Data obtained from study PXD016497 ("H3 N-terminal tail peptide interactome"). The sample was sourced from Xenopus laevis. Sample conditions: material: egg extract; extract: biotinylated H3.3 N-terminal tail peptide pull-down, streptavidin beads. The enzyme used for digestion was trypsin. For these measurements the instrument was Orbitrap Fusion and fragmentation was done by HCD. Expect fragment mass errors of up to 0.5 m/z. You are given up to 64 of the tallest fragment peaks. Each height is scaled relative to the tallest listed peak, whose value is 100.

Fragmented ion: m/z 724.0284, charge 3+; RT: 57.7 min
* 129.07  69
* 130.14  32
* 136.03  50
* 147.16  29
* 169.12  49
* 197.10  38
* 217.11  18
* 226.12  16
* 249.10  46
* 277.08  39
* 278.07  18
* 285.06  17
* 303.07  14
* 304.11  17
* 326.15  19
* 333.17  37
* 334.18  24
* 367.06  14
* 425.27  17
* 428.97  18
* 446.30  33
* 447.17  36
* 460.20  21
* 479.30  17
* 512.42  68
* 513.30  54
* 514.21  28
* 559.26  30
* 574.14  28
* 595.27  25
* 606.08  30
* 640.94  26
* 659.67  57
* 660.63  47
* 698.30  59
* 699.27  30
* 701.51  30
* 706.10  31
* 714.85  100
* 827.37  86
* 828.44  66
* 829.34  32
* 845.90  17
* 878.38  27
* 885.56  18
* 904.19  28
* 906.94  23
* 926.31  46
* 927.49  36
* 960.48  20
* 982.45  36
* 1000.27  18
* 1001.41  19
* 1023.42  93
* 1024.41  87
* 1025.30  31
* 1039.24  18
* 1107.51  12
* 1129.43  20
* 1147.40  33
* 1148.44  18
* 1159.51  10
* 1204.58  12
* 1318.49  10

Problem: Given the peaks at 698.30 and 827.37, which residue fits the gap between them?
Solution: Subtraction gives 129.07, which matches the residue mass of glutamate (E) (129.04).

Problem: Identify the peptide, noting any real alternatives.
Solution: TQHPGSASFSFPVEGQPLQR
Estimated probability: 99%

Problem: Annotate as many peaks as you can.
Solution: 303.07: y(2), 698.30: y(6), 827.37: y(7), 926.31: y(8), 1023.42: y(9), 512.42: y(9)^2+, 367.06: b(3), 1000.27: b(10), 1147.40: b(11), 574.14: b(11)^2+, 878.38: b(17)^2+, 285.06: y(2)-H2O, 1129.43: b(11)-H2O, 699.27: y(6) M+1, 1148.44: b(11) M+1

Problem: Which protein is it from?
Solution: non-specific serine/threonine protein kinase (araf.S, Q6INV2), residues 191 to 210 (not unique: other genes encoding it, 1).

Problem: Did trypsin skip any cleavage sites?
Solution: Missed sites: 0.